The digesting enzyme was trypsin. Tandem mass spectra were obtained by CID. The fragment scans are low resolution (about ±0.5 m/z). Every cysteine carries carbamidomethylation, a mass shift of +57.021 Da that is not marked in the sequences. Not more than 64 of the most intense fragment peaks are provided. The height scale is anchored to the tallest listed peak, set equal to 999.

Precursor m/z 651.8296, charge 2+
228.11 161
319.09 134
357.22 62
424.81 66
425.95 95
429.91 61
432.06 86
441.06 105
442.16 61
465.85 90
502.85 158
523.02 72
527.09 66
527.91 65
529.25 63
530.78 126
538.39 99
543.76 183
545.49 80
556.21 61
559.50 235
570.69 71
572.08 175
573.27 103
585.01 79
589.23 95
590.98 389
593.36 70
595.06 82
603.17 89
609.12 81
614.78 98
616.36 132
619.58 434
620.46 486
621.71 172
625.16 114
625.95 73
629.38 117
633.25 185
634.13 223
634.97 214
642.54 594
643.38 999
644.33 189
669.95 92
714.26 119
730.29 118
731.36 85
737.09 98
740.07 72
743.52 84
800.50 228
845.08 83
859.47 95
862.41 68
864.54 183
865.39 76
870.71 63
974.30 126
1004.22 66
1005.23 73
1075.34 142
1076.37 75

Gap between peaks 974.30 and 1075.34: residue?
The match is threonine (T): gap 101.04, residue mass 101.05.

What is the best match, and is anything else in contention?
LNTDESPNIATK 99%

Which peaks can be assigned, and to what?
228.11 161 b(2)
319.09 134 y(3)
357.22 62 unknown
424.81 66 unknown
425.95 95 unknown
429.91 61 unknown
432.06 86 y(4)
441.06 105 unknown
442.16 61 unknown
465.85 90 unknown
502.85 158 unknown
523.02 72 unknown
527.09 66 unknown
527.91 65 unknown
529.25 63 unknown
530.78 126 unknown
538.39 99 y(10)²⁺
543.76 183 unknown
545.49 80 unknown
556.21 61 b(5)-NH3
559.50 235 unknown
570.69 71 unknown
572.08 175 unknown
573.27 103 unknown
585.01 79 unknown
589.23 95 unknown
590.98 389 unknown
593.36 70 unknown
595.06 82 unknown
603.17 89 unknown
609.12 81 unknown
614.78 98 unknown
616.36 132 unknown
619.58 434 unknown
620.46 486 unknown
621.71 172 unknown
625.16 114 unknown
625.95 73 unknown
629.38 117 unknown
633.25 185 unknown
634.13 223 unknown
634.97 214 unknown
642.54 594 precursor-H2O²⁺
643.38 999 y(6)
644.33 189 y(6) M+1
669.95 92 unknown
714.26 119 unknown
730.29 118 y(7)
731.36 85 unknown
737.09 98 unknown
740.07 72 b(7)-NH3
743.52 84 unknown
800.50 228 unknown
845.08 83 unknown
859.47 95 y(8)
862.41 68 unknown
864.54 183 unknown
865.39 76 unknown
870.71 63 unknown
974.30 126 y(9)
1004.22 66 unknown
1005.23 73 unknown
1075.34 142 y(10)
1076.37 75 y(10) M+1

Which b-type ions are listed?
b2.